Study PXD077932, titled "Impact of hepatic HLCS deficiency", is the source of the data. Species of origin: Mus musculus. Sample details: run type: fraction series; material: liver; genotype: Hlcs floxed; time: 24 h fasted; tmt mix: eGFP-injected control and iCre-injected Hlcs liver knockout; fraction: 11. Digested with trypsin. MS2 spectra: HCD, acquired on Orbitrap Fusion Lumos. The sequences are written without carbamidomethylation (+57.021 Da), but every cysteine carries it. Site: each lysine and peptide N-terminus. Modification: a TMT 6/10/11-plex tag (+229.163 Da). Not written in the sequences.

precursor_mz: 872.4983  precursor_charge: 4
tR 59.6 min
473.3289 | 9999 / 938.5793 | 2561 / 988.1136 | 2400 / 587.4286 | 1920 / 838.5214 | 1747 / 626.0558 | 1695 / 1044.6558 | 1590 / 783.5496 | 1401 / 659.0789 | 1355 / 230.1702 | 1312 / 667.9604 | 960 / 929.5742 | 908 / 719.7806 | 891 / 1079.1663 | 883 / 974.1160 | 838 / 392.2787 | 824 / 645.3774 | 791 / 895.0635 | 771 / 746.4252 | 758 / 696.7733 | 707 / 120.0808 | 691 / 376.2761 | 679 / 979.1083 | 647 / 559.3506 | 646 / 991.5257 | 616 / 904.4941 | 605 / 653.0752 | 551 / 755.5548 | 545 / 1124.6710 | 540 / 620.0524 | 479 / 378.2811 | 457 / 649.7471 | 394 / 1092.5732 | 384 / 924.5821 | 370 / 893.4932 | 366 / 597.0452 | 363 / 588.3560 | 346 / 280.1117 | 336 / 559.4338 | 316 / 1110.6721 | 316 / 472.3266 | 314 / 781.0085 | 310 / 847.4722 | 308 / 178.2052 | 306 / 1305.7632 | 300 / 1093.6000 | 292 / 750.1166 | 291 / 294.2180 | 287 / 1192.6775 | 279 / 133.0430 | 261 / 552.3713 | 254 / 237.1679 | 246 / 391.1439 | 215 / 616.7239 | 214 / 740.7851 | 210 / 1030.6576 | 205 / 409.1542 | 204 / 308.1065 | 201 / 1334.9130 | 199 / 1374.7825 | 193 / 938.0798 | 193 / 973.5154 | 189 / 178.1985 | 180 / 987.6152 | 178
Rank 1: KPVPPKPEDLSVICFTSGTTGDPK [confident, 99%]
Mods: only the fixed ones; Elemental formula: C146[13C]16H264N32[15N]4O45S; Calculated mass: 3485.9615 Da; Precursor mass error: +0.7 ppm; Cleavages seen: 19 of 23; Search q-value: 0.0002; Order not shown by the fragments: P2-V3, P4-K6, P7-E8
What each peak is:
120.0808 → imm F
133.0430 → imm C(cam)
230.1702 → cleaved tag
237.1679 → y2++
280.1117 → internal CF-CO
294.2180 → b1++
308.1065 → internal CF
376.2761 → y1
391.1439 → internal CFT-H2O
392.2787 → b3++
409.1542 → internal CFT
473.3289 → y2
552.3713 → internal PPK
559.3506 → b9+++
559.4338 → a1
587.4286 → b1
588.3560 → y3
597.0452 → b10+++
626.0558 → b11+++
645.3774 → y4
659.0789 → b12+++
667.9604 → b6++
696.7733 → b13+++
746.4252 → y5
750.1166 → b14+++
755.5548 → a3
781.0085 → b8++
783.5496 → b3
838.5214 → b9++
847.4722 → y6
893.4932 → internal PPKPED
895.0635 → b10++
904.4941 → y7
929.5742 → b11-H2O++
938.5793 → b11++
973.5154 → y8-H2O
979.1083 → b12-H2O++
988.1136 → b12++
991.5257 → y8
1044.6558 → b13++
1092.5732 → y9
1124.6710 → b14++
1334.9130 → b6